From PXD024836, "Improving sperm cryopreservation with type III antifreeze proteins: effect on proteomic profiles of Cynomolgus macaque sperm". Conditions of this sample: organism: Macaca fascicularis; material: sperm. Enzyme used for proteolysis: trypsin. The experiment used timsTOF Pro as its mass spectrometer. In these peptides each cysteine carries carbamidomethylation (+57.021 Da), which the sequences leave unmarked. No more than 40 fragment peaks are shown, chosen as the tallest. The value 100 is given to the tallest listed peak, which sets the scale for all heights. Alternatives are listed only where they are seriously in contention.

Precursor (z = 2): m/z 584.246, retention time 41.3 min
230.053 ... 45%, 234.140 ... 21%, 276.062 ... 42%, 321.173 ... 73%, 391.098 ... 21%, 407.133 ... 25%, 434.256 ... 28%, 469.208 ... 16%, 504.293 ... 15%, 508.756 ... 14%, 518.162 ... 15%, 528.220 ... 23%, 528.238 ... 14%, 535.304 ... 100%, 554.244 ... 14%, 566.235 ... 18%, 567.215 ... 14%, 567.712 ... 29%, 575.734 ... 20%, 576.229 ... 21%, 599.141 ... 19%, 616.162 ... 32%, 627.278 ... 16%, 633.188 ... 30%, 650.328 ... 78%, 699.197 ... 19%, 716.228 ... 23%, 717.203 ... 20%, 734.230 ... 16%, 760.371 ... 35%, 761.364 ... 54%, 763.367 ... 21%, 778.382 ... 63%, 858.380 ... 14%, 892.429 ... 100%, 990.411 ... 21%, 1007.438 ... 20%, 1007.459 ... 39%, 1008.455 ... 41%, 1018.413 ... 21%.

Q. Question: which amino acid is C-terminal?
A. That is lysine (K).

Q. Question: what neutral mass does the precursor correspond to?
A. A neutral mass of 1166.477 Da follows from (m/z − 1.00728) × 2.

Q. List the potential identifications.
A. CDNQDTISSK, probability 0.99

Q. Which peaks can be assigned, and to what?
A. y2 234.14, b2 276.06, y3 321.17, y4 434.26, b4 518.16, y5 535.30, parent-17(2+) 575.73, b5-17 616.16, b5 633.19, y6 650.33, b6-18 716.23, b6-17 717.20, b6 734.23, y7-18 760.37, y7-17 761.36, y7 778.38, y8 892.43, y9-17 990.41, y9 1007.46, y9 iso1 1008.46

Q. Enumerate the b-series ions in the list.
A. b2, b4, b5 and b6.